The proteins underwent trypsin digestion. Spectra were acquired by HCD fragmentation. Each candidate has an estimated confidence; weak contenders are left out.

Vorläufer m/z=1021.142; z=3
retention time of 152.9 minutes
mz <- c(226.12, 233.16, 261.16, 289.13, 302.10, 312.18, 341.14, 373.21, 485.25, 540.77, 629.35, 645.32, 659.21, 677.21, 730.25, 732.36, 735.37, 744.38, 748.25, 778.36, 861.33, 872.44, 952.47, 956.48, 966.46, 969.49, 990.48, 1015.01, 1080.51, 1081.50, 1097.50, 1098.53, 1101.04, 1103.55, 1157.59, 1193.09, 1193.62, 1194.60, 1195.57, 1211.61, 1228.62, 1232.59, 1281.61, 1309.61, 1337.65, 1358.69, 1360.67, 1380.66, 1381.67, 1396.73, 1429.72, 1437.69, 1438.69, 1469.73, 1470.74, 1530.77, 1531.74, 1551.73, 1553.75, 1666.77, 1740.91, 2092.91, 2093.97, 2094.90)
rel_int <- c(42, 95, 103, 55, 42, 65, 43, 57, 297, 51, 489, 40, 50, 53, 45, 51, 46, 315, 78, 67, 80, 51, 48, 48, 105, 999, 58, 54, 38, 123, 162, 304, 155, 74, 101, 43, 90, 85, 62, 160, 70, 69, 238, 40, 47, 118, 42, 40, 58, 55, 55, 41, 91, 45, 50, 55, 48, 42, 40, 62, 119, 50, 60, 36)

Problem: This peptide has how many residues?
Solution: Peptide length = 28 residues.

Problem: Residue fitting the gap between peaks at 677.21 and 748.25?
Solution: It works out to 71.04, which fits alanine (A) (residue mass 71.04).

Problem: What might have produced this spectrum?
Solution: GEDSGC(+57.02)AALGDC(+57.02)KPLTAFLEPQN(+0.98)GFLHR (99%)

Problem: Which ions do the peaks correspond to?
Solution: 312.18 y2, 629.35 y5, 744.38 y6, 872.44 y7, 969.49 y8, 485.25 y8++, 1098.53 y9, 1211.61 y10, 1358.69 y11, 1429.72 y12, 1530.77 y13, 1740.91 y15, 1015.01 y17++, 1101.04 y19++, 1157.59 y20++, 1193.09 y21++, 1228.62 y22++, 1380.66 y25++, 302.10 b3, 677.21 b7, 748.25 b8, 861.33 b9, 2092.91 b20, 952.47 y8-NH3, 1080.51 y9-H2O, 1081.50 y9-NH3, 540.77 y9-H2O++, 1193.62 y10-H2O, 1194.60 y10-NH3, 659.21 b7-H2O, 730.25 b8-H2O, 226.12 int(PQ), 233.16 int(FL-CO), 261.16 int(FL), 289.13 int(C(+57.02)K), 341.14 int(PQN(+0.98))